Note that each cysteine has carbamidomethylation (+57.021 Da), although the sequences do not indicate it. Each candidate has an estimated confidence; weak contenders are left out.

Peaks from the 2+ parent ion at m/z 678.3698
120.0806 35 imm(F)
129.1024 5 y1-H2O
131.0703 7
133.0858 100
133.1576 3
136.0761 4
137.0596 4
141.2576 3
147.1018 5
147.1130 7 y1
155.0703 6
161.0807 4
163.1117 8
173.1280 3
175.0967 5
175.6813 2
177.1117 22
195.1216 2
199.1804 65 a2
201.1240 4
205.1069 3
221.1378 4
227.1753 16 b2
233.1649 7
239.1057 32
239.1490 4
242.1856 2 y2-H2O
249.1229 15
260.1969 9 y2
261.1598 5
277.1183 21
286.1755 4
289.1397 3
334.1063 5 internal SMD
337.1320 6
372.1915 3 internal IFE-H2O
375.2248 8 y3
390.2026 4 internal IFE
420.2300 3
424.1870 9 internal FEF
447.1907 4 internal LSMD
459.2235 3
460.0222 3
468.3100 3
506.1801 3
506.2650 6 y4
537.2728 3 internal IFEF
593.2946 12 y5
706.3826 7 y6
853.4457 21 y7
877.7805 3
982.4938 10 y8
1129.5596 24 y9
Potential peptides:
- LIFEFLSMDLK (confidence 99%)
Modifications: none
Formula: C65H102N12O17S
Backbone bonds with an ion: 9 of 10
Source protein: Cyclin-dependent kinase 1 (CDK1, P06493)
Protein's organism: Homo sapiens
Termini: one end was not made by the enzyme
Order not shown by the fragments: none

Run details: The sample was obtained from Homo sapiens. Proteolytic enzyme: trypsin. Instrument: Q Exactive HF; fragmentation: HCD.